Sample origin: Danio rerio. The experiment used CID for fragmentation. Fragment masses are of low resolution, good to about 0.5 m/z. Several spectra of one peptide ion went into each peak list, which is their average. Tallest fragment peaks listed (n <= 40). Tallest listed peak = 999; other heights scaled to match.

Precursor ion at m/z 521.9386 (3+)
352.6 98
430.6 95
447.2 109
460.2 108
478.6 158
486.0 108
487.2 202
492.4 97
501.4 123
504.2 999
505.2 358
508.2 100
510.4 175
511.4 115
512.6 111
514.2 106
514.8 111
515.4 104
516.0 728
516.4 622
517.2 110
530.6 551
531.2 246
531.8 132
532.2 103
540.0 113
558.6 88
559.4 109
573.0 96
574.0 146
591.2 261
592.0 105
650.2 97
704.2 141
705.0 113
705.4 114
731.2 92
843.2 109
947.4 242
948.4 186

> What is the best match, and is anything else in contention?
- YTLNVLENLGDGQK 99%

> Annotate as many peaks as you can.
ion	m/z
y5	504.2
prec-18^3	516.0
b9^2	530.6
y5 M+1	505.2
b5	591.2
b8	947.4
y9^2 or y5-17	487.2
b8 M+1	948.4
y4	447.2
b10^2	559.4
y12^2	650.2
y8^2	430.6
y7	731.2